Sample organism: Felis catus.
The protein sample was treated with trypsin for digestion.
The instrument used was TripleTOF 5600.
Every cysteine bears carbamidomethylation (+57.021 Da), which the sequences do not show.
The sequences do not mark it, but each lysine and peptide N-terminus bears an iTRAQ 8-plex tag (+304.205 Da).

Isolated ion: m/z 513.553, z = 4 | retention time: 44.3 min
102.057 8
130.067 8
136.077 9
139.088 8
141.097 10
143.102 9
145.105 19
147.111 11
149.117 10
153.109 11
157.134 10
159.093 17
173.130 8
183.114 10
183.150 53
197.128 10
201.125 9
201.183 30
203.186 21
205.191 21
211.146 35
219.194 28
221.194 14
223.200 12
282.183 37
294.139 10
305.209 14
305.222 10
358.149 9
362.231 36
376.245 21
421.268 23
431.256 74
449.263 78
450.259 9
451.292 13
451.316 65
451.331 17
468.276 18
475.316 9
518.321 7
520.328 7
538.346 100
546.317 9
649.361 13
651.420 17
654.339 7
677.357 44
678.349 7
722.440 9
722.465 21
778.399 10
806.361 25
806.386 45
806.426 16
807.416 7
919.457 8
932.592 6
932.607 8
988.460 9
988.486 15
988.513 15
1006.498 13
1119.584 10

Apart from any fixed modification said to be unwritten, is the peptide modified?
Modifications to report: none.

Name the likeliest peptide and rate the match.
GSPMEISLPIALSK 99%

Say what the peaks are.
451.316	y1
538.346	y2
651.420	y3
722.465	y4
932.607	y6
362.231	b1
449.263	b2
546.317	b3
677.357	b4
806.386	b5
1006.498	b7
1119.584	b8
520.328	y2-H2O
431.256	b2-H2O
988.513	b7-H2O
421.268	a2
518.321	a3
649.361	a4
778.399	a5
305.209	whole tag

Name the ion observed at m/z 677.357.
The ion b4 gives the peak at m/z 677.357; it corresponds to the first 4 residues (GSPM), charge 1+.

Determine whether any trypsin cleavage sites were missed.
Count: 0.

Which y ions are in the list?
y1, y2, y3, y4 and y6.